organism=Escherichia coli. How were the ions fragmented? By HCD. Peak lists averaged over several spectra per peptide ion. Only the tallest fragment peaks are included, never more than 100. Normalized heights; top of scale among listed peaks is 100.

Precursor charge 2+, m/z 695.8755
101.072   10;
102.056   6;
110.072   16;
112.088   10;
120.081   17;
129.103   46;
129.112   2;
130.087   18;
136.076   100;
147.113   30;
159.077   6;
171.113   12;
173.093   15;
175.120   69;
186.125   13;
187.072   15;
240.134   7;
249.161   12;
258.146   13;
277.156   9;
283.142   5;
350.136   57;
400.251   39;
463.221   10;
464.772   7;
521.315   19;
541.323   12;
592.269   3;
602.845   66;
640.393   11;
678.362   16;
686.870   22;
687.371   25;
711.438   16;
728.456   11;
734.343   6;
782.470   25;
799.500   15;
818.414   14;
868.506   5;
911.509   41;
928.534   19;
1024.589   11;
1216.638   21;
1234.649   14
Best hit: GEYIEAAVNLRR (prob. 99%)
Modified residues: none; Formula: C60H99N19O19; Intensity explained: 72%; Cleavages seen: 7 of 11; Protein: NADH-quinone oxidoreductase subunit F (nuoF, P31979); Location: 134-145; Protein's organism: Escherichia coli
Peak assignments: immonium E at 102.056 | immonium R-NH3 at 112.088 | immonium R at 129.112 | immonium Y at 136.076 | a2 at 159.077 | int. AV at 171.113 | y1 at 175.120 | b2 at 187.072 | int. YI-CO at 249.161 | int. YI at 277.156 | b3 at 350.136 | y7++ at 400.251 | b4 at 463.221 | y8++ at 464.772 | y9++ at 521.315 | y4-NH3 at 541.323 | b5 at 592.269 | y10++ at 602.845 | y5-NH3 at 640.393 | parent-H2O++ at 686.870 | parent-NH3++ at 687.371 | y6 at 728.456 | b7 at 734.343 | y7-NH3 at 782.470 | y7 at 799.500 | y8-NH3 at 911.509 | y8 at 928.534 | y9-NH3 at 1024.589 | b11 at 1216.638